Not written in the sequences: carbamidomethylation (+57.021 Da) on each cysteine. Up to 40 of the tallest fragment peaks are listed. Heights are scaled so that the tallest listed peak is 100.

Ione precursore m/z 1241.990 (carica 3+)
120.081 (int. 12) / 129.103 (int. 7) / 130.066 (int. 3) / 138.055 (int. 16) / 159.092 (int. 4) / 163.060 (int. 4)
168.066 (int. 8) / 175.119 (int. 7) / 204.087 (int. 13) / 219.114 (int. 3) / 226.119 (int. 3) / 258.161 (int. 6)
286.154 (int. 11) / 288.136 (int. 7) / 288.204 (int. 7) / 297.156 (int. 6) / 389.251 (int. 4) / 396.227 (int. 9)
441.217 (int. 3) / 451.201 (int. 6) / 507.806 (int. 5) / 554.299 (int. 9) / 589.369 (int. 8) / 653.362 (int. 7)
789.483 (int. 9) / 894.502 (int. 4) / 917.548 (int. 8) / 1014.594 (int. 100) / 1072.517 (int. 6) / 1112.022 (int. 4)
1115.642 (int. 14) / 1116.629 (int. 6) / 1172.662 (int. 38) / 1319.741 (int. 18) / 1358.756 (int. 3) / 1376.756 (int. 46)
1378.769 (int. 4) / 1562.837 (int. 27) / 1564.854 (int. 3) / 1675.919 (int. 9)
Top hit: FASYINNDMVLQKEPAGAVIWGFGTPGATVTVTLR (probable)
Modified residues: none
Chemical formula: C170H263N43O49S
Monoisotopic mass: 3722.9131 Da
Explained intensity: 75%
Neutral mass: 3722.948 Da
Stretches of unproven order: F1-A2, S3-V19, G27-A28, T29-V30, T31-V32
Fragment assignments: imm(F) 120.081, imm(W) 159.092, y1 175.119, b2 219.114, internal PAG 226.119, b3-H2O 288.136, y2 288.204, internal PAGA 297.156, y3 389.251, internal PAGAV 396.227, b4-H2O 451.201, y10^2 507.806, y5 589.369, y7 789.483, y9 917.548, y10 1014.594, y11 1115.642, y12 1172.662, y13 1319.741, y14-H2O 1358.756, y14 1376.756, y15 1562.837, y16 1675.919

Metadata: The sample originates from Homo sapiens. The peptides come from proteins digested with trypsin. The technique used to fragment the peptides was HCD.